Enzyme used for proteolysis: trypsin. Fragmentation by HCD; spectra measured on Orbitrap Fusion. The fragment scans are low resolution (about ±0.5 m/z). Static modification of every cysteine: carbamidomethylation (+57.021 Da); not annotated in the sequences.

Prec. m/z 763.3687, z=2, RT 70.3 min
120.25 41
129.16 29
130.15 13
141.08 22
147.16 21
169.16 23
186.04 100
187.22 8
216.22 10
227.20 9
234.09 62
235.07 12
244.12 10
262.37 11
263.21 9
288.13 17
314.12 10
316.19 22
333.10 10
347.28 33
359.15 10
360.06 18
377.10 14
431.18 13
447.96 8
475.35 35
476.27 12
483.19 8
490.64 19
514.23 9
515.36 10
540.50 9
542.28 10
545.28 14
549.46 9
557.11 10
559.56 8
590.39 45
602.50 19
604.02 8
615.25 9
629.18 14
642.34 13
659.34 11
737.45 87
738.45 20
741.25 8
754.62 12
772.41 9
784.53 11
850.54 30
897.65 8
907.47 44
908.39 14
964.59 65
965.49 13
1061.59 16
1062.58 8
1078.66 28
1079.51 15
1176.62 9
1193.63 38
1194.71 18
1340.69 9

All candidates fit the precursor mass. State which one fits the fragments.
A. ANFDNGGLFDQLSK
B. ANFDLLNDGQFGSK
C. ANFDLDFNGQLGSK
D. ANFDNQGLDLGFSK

Answer A: ANFDNGGLFDQLSK.

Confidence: 0.99
Peak annotations: 120.25 immonium F, 129.16 y1-H2O, 147.16 y1, 169.16 b2-NH3, 186.04 b2, 216.22 y2-H2O, 234.09 y2, 316.19 b3-NH3, 333.10 b3, 347.28 y3, 431.18 b4-NH3, 475.35 y4, 476.27 y4+i, 483.19 y9²⁺, 545.28 b5-NH3, 590.39 y5, 659.34 b7-NH3, 737.45 y6, 738.45 y6+i, 754.62 precursor-H2O²⁺, 772.41 b8-NH3, 850.54 y7, 907.47 y8, 908.39 y8+i, 964.59 y9, 965.49 y9+i, 1061.59 y10-NH3, 1062.58 y10-NH3+i, 1078.66 y10, 1079.51 y10+i, 1176.62 y11-NH3, 1193.63 y11, 1194.71 y11+i, 1340.69 y12